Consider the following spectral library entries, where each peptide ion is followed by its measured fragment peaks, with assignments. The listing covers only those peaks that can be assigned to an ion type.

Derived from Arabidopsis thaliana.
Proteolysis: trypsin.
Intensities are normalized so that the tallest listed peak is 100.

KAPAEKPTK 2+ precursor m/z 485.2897
147.113	13% y1
183.113	7% b2-NH3
200.140	15% b2
240.132	5% b5-H2O^2
298.140	6% internal PAE
327.203	5% y3-H2O
345.214	18% y3
376.718	5% y7-H2O^2
385.724	80% y7^2
426.234	6% internal PAEK
476.774	8% prec-NH3^2
673.388	4% y6
770.441	100% y7
841.481	40% y8
Confidence in the match: high, 95%

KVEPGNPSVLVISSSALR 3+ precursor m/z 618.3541
175.118	11% y1
185.165	14% internal VL-CO
213.159	10% internal VL
269.123	13% internal PGN
271.173	4% y2-NH3
357.211	9% b3
396.205	24% b8-H2O^2
445.741	12% b9-H2O^2
446.274	8% y4
511.287	17% b5
533.303	27% y5
620.334	78% y6
625.333	8% b6
733.417	100% y7
791.402	20% b8-H2O
815.471	7% y8-NH3
832.488	46% y8
908.482	47% b9
945.578	10% y9
1021.558	34% b10
1120.639	25% b11
Confidence in the match: very high, 99%

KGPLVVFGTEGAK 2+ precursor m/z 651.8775
147.113	42% y1
275.170	25% y3
562.288	19% y6
643.369	23% prec-NH3^2
709.353	55% y7
808.419	100% y8
907.488	71% y9
1028.568	20% b10
1174.646	81% y12
Confidence in the match: very high, 99%

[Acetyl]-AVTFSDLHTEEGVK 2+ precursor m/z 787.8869
147.112	11% y1
213.123	53% b2
296.160	62% b3-H2O
314.170	41% b3
443.226	29% b4-H2O
557.770	19% y10^2
631.308	31% y11^2
662.335	31% y6
681.830	69% y12^2
731.361	31% y13^2
778.891	24% prec-H2O^2
799.394	38% y7
1027.509	25% y9
1114.537	100% y10
1261.599	66% y11
1362.648	60% y12
Confidence in the match: very high, 99%

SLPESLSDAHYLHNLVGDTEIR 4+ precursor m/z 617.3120
173.128	98% a2
199.108	36% internal PE-CO
201.124	19% b2
227.101	24% internal PE
288.201	25% y2
314.135	12% internal PES
518.290	39% y4
567.283	24% y20^4
633.317	11% y5
690.342	100% y6
756.041	68% y20^3
789.410	65% y7
902.495	19% y8
920.446	37% y16^2
968.479	14% y17-NH3^2
1016.531	21% y9
1020.506	38% y18^2
1085.034	14% y19^2
1153.601	17% y10
1429.762	10% y12
Confidence in the match: very high, 99%

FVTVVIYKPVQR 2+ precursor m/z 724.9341
173.126	21% internal VT-CO
175.119	9% y1
201.123	20% internal VT
219.149	29% a2
247.144	27% b2
300.191	12% internal VTV
330.181	35% b3-H2O
348.192	30% b3
429.249	23% b4-H2O
447.259	20% b4
499.298	39% y4
501.807	19% y8^2
518.332	6% a5
528.316	6% b5-H2O
546.327	8% b5
551.341	19% y9^2
601.866	36% y10^2
627.392	26% y5
790.459	86% y6
903.536	100% y7
1002.606	87% y8
1101.675	26% y9
1202.720	53% y10
Confidence in the match: very high, 99%